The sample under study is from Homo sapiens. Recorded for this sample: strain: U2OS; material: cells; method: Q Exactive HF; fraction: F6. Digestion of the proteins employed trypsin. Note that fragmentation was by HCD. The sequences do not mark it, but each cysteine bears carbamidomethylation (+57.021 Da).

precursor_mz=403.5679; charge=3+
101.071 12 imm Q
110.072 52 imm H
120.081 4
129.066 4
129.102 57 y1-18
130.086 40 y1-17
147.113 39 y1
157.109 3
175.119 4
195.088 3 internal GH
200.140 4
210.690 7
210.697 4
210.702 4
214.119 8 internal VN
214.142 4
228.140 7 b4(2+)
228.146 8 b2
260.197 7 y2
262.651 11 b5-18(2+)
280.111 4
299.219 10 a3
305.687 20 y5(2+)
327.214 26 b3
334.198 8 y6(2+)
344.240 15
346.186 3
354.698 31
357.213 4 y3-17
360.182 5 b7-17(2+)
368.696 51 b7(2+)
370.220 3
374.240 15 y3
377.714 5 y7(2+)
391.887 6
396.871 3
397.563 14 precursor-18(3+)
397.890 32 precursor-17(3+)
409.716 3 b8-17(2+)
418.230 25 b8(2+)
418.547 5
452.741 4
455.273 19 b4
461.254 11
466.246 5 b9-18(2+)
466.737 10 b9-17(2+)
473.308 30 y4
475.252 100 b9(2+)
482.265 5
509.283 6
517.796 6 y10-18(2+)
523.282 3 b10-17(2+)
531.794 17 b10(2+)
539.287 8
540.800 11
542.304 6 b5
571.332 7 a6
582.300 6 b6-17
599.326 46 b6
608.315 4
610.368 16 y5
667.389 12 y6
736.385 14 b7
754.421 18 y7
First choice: RAVQSGHVNLK - 99%
Formula: C51H89N19O15; Calculated monoisotopic mass: 1207.6786 Da; Mass error: +2.7 ppm; Share of listed intensity explained: 83%; Protein's organism: Homo sapiens